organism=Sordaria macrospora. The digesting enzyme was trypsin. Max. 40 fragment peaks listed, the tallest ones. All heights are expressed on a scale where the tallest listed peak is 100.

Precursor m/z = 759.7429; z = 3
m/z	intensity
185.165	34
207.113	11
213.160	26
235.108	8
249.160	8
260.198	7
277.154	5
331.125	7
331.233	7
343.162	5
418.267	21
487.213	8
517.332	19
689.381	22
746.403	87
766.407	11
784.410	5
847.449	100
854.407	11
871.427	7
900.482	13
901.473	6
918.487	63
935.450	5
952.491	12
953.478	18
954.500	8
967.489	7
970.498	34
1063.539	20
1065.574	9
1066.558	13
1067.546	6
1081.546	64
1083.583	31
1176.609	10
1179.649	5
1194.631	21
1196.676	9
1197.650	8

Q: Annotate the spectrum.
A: y2 +IK 260.198, y3 +A 331.233, y4 +S 418.267, y5 +V 517.332, y7 +GD 689.381, y8 +G 746.403, y9 +T 847.449, y10 +A 918.487, y11 +Y 1081.546, y12 +L 1194.631, b2 +LV 213.160, b8 784.410, b9 +W 970.498, b10 +L 1083.583, b11 +L 1196.676, y10-H2O 900.482, y11-H2O 1063.539, y19-H2O++ 967.489, b8-H2O 766.407, b9-H2O 952.491, b9-NH3 953.478, b10-H2O 1065.574, b10-NH3 1066.558, b11-NH3 1179.649, a2 185.165, int. YA-CO 207.113, int. YA 235.108, int. LY-CO 249.160, int. LY 277.154, int. TGGD 331.125, int. LND 343.162

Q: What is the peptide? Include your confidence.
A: LVLNDGATWLLYATGGDVSAIK (prob. 0.99)

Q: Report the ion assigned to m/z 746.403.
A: m/z 746.403 is labelled y8, which refers to the last 8 residues (GGDVSAIK), charge 1+.

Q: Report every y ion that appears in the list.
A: y2, y3, y4, y5, y7, y8, y9, y10, y11 and y12.

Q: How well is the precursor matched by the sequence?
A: That is an error of +0.7 ppm, since the calculated m/z is 759.7424.

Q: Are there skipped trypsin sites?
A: No missed sites.